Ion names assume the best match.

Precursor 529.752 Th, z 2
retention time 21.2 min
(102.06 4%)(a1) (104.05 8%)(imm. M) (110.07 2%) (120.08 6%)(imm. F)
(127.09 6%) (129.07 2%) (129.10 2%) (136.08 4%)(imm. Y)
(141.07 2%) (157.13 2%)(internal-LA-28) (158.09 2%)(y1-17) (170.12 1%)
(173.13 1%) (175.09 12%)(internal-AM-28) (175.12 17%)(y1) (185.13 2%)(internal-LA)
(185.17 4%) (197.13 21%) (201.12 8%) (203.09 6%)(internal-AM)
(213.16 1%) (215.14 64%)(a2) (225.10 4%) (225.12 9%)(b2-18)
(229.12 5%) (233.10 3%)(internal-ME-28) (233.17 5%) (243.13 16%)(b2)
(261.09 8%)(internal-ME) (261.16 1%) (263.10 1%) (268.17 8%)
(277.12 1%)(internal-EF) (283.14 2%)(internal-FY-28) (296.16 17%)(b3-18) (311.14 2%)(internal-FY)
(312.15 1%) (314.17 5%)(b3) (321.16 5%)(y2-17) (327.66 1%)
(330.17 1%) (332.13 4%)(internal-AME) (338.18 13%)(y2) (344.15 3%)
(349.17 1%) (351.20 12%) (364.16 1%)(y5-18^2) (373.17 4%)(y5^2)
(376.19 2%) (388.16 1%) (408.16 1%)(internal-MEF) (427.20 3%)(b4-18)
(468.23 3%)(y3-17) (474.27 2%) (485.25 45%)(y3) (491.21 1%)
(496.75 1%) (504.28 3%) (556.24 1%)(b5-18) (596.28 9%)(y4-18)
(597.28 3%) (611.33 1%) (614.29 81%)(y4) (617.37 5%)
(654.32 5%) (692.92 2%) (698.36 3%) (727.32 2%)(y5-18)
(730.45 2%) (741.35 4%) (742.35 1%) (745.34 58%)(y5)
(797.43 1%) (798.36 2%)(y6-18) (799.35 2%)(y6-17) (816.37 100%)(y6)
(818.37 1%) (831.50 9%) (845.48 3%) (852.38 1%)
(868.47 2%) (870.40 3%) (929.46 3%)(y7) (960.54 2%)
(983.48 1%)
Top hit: ELAMEFYR
How sure: 0.99
Formula: C48H71N11O14S
Explained intensity: 77%
Backbone bonds with an ion: 7 of 7
From protein: Fatty acid metabolism regulator protein (fadR, Q9KQU8)
Location: 227-234
Organism: Vibrio cholerae
Residues whose order the peaks leave open: none

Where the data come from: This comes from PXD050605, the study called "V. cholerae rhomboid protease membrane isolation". Origin (species): Vibrio cholerae O1 biovar El Tor str. N16961. Recorded for this sample: strain: N16961; material: membrane fraction; fraction: gel band 10. The digestion used trypsin. Data acquired on Orbitrap Fusion Lumos.